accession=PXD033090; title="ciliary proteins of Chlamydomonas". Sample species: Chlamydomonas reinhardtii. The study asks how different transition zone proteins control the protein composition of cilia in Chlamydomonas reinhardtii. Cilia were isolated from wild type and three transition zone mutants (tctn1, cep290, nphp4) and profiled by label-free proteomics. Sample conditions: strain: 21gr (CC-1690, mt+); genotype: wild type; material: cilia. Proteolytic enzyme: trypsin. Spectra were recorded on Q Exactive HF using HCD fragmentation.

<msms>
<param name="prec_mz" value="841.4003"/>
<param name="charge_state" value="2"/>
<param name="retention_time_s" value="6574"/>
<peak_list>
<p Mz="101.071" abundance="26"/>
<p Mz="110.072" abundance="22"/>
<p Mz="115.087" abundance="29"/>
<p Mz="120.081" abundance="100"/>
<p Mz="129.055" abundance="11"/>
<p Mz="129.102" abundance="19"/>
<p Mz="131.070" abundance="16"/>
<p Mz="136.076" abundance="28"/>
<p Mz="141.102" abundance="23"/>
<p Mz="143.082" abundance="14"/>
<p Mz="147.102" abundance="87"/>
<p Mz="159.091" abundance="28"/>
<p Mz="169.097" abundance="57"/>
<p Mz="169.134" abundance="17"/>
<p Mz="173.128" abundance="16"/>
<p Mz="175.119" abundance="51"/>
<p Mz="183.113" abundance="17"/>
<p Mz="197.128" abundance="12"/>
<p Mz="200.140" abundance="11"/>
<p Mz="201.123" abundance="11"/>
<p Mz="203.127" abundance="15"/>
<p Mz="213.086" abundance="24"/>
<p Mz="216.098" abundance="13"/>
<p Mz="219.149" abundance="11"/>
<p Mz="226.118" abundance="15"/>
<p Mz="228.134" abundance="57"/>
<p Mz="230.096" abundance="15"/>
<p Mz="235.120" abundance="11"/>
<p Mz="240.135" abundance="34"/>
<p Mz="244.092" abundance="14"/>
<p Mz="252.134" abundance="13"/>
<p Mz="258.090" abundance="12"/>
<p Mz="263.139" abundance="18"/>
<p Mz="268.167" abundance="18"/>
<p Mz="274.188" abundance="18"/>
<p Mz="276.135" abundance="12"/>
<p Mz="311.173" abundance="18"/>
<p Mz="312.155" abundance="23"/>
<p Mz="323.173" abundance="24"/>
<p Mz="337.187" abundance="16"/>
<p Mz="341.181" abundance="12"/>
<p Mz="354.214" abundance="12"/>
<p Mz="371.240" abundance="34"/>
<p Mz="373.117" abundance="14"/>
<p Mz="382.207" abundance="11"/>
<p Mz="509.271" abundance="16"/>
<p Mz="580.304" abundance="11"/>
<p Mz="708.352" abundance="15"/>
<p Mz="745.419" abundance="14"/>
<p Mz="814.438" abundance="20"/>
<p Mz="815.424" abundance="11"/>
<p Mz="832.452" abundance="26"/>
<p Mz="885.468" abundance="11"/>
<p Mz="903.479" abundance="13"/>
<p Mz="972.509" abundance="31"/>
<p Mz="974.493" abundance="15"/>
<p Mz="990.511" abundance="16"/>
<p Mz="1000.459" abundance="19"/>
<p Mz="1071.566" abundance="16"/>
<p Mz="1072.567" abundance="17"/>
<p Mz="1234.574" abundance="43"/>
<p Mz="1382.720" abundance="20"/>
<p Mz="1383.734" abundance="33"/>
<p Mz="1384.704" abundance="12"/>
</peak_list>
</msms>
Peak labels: 101.071 = a1, 110.072 = Imm-H, 120.081 = Imm-F, 136.076 = Imm-Y, 175.119 = y1, 708.352 = y5, 1000.459 = y7, 1234.574 = y9
Peptide: QATFPHYEC[+57.0215]PLYR
Probability correct: 30%
Measured neutral mass: 1680.786 Da